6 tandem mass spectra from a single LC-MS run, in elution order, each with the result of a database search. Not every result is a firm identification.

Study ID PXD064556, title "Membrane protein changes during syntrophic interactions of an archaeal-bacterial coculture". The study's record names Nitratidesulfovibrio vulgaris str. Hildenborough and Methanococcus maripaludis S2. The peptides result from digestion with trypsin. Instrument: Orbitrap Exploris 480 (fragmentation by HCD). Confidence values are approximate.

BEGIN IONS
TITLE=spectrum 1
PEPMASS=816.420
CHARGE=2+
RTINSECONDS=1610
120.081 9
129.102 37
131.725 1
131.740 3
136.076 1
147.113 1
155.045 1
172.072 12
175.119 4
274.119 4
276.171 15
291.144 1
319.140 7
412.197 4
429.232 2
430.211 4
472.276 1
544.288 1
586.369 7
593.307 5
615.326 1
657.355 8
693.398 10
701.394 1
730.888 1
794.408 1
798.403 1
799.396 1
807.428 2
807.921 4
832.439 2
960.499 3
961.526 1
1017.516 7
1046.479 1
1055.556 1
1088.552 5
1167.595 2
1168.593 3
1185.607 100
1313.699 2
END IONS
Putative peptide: GNFKPAGGAMDLNLAR
Reliability: 0.99
Competing matches: nothing close
Calculated mass: 1630.8250 Da
Cleavages seen: 10 of 15
Termini: one end was not made by the enzyme
Identified fragments: 120.08 [imm F], 155.05 [b2-NH3], 172.07 [b2], 175.12 [y1], 276.17 [int(FK)], 291.14 [a3], 319.14 [b3], 430.21 [b4-NH3], 544.29 [b5], 586.37 [y5], 593.31 [y12²⁺], 615.33 [b6], 657.36 [y13²⁺], 701.39 [y6], 730.89 [y14²⁺], 832.44 [y7], 960.50 [y9], 1017.52 [y10], 1046.48 [b11], 1088.55 [y11], 1167.60 [y12-H2O], 1185.61 [y12], 1313.70 [y13]

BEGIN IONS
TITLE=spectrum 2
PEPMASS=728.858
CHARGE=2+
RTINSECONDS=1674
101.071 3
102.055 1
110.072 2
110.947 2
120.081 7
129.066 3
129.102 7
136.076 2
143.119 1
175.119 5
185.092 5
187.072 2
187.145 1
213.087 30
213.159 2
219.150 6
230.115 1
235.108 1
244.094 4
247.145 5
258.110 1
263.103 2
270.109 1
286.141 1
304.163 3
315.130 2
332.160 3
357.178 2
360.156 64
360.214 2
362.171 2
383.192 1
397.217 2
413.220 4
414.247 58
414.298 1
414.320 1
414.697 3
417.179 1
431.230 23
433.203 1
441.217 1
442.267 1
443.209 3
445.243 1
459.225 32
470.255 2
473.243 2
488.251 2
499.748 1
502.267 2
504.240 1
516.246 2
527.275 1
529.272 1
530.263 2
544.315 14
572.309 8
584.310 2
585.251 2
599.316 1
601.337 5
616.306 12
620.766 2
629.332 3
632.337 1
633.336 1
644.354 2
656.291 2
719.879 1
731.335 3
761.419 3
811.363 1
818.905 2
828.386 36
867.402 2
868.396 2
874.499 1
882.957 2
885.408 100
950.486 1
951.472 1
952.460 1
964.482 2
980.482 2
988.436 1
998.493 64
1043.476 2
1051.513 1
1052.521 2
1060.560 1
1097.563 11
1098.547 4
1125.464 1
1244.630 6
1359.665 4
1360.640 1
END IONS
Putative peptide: PDFVLGPDSDPAAR
Reliability: 0.99
Competing matches: nothing close
Calculated mass: 1455.6994 Da
Cleavages seen: 11 of 13
Termini: one end was not made by the enzyme
Identified fragments: 120.08 [imm F], 175.12 [y1], 185.09 [a2], 213.09 [b2], 213.16 [int(VL)], 219.15 [int(FV-CO)], 235.11 [int(DF-CO)], 247.15 [int(FV)], 263.10 [int(DF)], 270.11 [int(GPD)], 332.16 [a3], 360.16 [b3], 362.17 [int(DFV)], 383.19 [int(LGPD)], 397.22 [y4-NH3], 414.25 [y4], 414.70 [y8²⁺], 431.23 [a4], 441.22 [b4-H2O], 443.21 [y9²⁺], 459.23 [b4], 499.75 [y10²⁺], 529.27 [y5], 544.32 [a5], 572.31 [b5], 601.34 [a6], 616.31 [y6], 629.33 [b6], 731.34 [y7], 811.36 [y8-NH3], 828.39 [y8], 867.40 [y9-H2O], 885.41 [y9], 980.48 [y10-H2O], 998.49 [y10], 1043.48 [b10], 1097.56 [y11], 1244.63 [y12], 1359.67 [y13]

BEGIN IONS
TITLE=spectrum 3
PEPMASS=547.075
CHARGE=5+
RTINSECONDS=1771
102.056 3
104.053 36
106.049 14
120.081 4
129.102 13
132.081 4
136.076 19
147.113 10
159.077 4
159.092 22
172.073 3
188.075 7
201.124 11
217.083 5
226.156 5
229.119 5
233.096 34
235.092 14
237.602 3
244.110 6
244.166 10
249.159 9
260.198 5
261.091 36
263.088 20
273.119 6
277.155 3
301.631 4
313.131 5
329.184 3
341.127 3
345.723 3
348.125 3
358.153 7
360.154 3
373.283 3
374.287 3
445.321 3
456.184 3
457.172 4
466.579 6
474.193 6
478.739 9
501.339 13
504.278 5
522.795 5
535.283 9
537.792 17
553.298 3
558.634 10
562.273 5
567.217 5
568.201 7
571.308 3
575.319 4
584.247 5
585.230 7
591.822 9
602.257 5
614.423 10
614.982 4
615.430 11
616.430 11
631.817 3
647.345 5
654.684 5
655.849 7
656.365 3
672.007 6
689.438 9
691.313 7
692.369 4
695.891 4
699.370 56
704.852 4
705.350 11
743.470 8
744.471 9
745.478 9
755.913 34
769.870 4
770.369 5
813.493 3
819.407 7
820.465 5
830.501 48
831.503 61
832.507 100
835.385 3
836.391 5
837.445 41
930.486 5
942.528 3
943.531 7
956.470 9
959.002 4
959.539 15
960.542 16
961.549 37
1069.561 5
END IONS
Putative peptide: TGNSNAGVNGWYLSQILHKEYHSR
Reliability: 0.50
Competing matches: TGNSNAGVNGWYLSQLLHKEYHSR [0.50]
I/L variants: identical fragment masses.
Identified fragments under the best match: 102.06 [imm E], 136.08 [imm Y], 159.08 [b2], 159.09 [imm W], 273.12 [b3], 329.18 [int(LSQ)], 358.15 [int(NGW)], 360.15 [b4], 456.18 [b5-H2O], 457.17 [b5-NH3], 466.58 [y11³⁺], 474.19 [b5], 478.74 [y7²⁺], 504.28 [y12³⁺], 535.28 [y8²⁺], 558.63 [y13³⁺], 562.27 [y4], 584.25 [b7-H2O], 585.23 [b7-NH3], 591.82 [y9²⁺], 602.26 [b7], 647.35 [y10-NH3²⁺], 655.85 [y10²⁺], 691.31 [y5], 699.37 [y11²⁺], 755.91 [y12²⁺], 819.41 [y6], 837.45 [y13²⁺], 930.49 [y14²⁺], 956.47 [y7], 959.00 [y15²⁺], 1069.56 [y8]

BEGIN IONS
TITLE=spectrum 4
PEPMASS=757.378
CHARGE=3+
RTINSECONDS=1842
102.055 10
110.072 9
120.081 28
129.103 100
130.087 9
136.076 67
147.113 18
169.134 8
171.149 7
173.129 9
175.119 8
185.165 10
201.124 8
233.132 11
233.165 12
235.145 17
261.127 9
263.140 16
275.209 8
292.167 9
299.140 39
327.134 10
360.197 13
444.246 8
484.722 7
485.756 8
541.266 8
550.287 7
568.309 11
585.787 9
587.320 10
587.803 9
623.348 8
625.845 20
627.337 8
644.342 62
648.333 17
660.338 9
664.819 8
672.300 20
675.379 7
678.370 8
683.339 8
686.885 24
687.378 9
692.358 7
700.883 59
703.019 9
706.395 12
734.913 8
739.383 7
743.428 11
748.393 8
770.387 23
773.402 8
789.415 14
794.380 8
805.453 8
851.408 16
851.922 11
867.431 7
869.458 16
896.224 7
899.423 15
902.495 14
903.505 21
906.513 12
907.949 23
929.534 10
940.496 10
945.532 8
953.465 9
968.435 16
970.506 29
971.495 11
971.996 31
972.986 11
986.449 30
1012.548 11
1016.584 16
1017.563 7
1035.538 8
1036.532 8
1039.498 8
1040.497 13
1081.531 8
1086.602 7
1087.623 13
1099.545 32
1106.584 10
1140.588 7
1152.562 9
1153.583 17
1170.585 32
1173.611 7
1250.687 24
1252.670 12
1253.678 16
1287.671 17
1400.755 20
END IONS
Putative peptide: YYKLDSESIAETVM(ox)NAYKK selected as M+1
Reliability: 0.99
Competing matches: nothing close
Calculated mass: 2268.0984 Da
Cleavages seen: 14 of 18
Identified fragments: 102.06 [imm E], 129.10 [y1-H2O], 130.09 [y1-NH3], 136.08 [imm Y], 147.11 [y1], 275.21 [y2], 299.14 [a2], 327.13 [b2], 444.25 [int(KLDS)], 484.72 [b8-H2O²⁺], 485.76 [y8²⁺], 541.27 [b9-H2O²⁺], 550.29 [y9²⁺], 568.31 [b4], 585.79 [b10²⁺], 623.35 [y5], 648.33 [y17³⁺], 683.34 [b5], 706.40 [y6-CH4SO], 770.39 [y6], 851.41 [y15²⁺], 869.46 [y7], 899.42 [b7], 906.51 [y8-CH4SO], 907.95 [y16²⁺], 968.44 [b8-H2O], 970.51 [y8], 972.00 [y17²⁺], 986.45 [b8], 1081.53 [b9-H2O], 1099.55 [b9], 1106.58 [y10-CH4SO], 1152.56 [b10-H2O], 1170.59 [b10]

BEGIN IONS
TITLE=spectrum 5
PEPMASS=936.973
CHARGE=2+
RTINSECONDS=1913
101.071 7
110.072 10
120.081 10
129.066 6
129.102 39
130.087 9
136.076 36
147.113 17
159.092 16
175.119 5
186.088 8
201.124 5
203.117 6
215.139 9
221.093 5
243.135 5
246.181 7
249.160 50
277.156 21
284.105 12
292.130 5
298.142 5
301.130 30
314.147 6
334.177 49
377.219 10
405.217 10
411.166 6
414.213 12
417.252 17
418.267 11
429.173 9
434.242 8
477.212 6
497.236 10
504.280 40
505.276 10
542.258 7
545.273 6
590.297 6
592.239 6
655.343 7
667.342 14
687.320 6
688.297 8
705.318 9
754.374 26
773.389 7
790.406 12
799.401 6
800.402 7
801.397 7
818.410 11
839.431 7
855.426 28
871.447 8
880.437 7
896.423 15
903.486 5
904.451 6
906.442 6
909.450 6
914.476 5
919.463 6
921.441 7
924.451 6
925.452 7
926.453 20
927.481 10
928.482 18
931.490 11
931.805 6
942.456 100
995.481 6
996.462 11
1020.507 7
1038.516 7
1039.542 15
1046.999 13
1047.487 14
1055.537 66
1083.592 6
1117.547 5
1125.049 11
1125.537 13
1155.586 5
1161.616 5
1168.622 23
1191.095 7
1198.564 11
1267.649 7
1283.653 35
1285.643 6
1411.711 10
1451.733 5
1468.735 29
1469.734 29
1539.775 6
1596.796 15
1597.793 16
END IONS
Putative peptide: LYGAGQDLLSNSFSGNVK selected as M+3
Reliability: 0.55
Competing matches: LYGAGQDLLSN(deam)SFSGNVK selected as M+2 [0.35]
The 1 Da shift has two readings: isotope or deamidation.
Identified fragments under the best match: 101.07 [imm Q], 120.08 [imm F], 129.10 [y1-H2O], 130.09 [y1-NH3], 136.08 [imm Y], 147.11 [y1], 186.09 [int(GAG)], 246.18 [y2], 249.16 [a2], 277.16 [b2], 292.13 [int(YGA)], 314.15 [int(GAGQ)], 334.18 [b3], 377.22 [a4], 405.22 [b4], 417.25 [y4], 504.28 [y5], 590.30 [b6], 687.32 [b7-H2O], 688.30 [b7-NH3], 705.32 [b7], 800.40 [b8-H2O], 818.41 [b8], 914.48 [b9-NH3], 921.44 [y9-H2O], 926.45 [precursor-H2O²⁺], 931.49 [b9]

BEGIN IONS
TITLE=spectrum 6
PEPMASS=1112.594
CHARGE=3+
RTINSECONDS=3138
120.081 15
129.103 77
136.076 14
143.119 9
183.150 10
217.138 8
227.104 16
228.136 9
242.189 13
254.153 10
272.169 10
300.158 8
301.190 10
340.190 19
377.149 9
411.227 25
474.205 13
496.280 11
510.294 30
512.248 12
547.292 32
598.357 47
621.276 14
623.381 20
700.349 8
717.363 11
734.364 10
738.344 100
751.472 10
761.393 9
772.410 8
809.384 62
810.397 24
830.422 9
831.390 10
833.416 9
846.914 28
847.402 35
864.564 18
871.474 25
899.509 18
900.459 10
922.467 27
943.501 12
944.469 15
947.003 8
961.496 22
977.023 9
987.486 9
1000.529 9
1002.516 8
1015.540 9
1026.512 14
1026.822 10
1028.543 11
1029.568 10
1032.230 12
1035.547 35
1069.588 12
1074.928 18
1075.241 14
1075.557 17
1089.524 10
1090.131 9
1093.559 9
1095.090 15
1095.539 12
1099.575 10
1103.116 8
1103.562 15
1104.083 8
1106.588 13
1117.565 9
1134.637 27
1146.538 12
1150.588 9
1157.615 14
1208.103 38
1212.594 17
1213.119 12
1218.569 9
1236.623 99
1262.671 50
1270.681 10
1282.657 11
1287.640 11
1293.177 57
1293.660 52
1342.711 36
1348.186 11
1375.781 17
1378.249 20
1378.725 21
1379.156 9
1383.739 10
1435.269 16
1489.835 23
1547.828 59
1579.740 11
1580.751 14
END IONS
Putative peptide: IKPEIAVIGPESPLGVGASDLLEEMGIPTVGPK plus a sodium ion in place of a proton (+21.982 Da), site not determined
Reliability: 0.40
Competing matches: nothing close
Identified fragments: 129.10 [y1-H2O], 228.14 [int(VGA)], 242.19 [b2], 254.15 [int(VGP)], 301.19 [y3], 340.19 [int(PEI)], 411.23 [int(PEIA)], 510.29 [int(PEIAV)], 598.36 [y6], 623.38 [int(PEIAVI)], 751.47 [b7], 864.56 [b8], 899.51 [y9], 977.02 [b20²⁺], 1028.54 [y10], 1075.56 [y22-NH3²⁺], 1090.13 [b22²⁺], 1106.59 [precursor-H2O³⁺], 1150.59 [y23-H2O²⁺], 1157.62 [y11], 1208.10 [y24²⁺], 1236.62 [y25²⁺], 1270.68 [y12], 1293.18 [y26²⁺], 1342.71 [y27²⁺], 1378.25 [y28²⁺], 1383.74 [y13], 1547.83 [y31²⁺]